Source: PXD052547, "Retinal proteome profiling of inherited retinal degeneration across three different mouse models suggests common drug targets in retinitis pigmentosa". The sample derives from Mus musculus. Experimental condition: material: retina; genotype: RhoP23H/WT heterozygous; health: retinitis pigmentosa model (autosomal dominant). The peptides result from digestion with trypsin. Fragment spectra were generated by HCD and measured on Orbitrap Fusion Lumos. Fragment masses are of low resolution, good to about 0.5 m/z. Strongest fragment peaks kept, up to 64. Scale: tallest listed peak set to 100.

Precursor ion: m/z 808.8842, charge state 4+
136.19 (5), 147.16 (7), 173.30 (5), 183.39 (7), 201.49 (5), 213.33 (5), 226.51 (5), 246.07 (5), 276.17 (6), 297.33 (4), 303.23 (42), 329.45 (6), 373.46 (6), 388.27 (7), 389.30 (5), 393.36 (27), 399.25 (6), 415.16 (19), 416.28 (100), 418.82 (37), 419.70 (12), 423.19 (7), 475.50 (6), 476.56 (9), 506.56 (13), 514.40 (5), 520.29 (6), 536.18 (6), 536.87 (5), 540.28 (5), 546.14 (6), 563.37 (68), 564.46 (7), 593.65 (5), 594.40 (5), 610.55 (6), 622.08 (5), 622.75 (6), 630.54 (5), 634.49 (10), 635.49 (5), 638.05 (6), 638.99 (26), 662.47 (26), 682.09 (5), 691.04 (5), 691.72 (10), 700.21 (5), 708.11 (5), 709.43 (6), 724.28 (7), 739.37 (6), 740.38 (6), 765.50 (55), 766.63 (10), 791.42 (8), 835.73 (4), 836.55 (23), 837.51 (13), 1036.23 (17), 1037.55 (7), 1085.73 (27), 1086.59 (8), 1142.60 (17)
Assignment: DC[Carbamidomethyl]FIVYQ[Deamidated]GHHGDVGAPMADVILPGAAYTEK, probability 0.70 or DC[Carbamidomethyl]FIVYQGHHGDVGAPMADVILPGAAYTEK with an M+1 precursor, probability 0.10 or anything else, probability 0.20
Species: Mus musculus
Matched peaks (first sequence): {"Imm-Y": 136.19, "y1": 147.16, "y8^2": 418.82, "b3": 423.19, "b4": 536.18, "y4": 540.28, "y5-17": 594.40, "y12^2": 638.99, "b19^3": 691.72, "y7": 739.37, "b13^2": 765.50, "y8": 836.55, "y8 iso1": 837.51, "b19^2": 1036.23, "b20^2": 1085.73, "b21^2": 1142.60}